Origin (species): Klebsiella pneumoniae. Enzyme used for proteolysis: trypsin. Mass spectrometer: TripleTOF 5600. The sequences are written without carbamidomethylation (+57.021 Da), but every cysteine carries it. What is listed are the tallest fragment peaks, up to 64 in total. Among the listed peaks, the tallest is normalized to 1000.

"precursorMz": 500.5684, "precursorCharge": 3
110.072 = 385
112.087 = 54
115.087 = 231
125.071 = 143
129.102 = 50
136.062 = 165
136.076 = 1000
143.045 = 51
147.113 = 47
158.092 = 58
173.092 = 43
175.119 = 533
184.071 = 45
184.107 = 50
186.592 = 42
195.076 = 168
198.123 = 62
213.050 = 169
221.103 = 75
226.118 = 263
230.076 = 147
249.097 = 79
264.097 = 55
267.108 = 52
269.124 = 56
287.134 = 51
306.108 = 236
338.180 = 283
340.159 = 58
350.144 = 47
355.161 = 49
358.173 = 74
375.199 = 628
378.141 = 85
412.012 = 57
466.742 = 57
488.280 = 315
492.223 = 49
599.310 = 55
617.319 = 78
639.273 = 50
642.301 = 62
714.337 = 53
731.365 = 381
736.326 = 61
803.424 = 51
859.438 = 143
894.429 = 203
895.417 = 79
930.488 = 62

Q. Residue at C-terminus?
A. Arginine [R].

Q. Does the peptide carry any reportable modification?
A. No, there is none to report.

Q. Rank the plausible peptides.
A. {"NPQEHYNELAER": 0.99}

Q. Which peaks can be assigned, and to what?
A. 110.072 H immonium; 112.087 R-NH3 immonium; 136.076 Y immonium; 158.092 y(1)-NH3; 175.119 y(1); 184.107 a(2); 195.076 b(2)-NH3; 198.123 int. PQ-CO; 226.118 int. PQ; 249.097 int. EH-H2O; 267.108 int. EH; 287.134 y(2)-NH3; 340.159 b(3); 355.161 int. PQE; 358.173 y(3)-NH3; 375.199 y(3); 488.280 y(4); 599.310 y(5)-H2O; 617.319 y(5); 714.337 y(6)-NH3; 731.365 y(6); 894.429 y(7)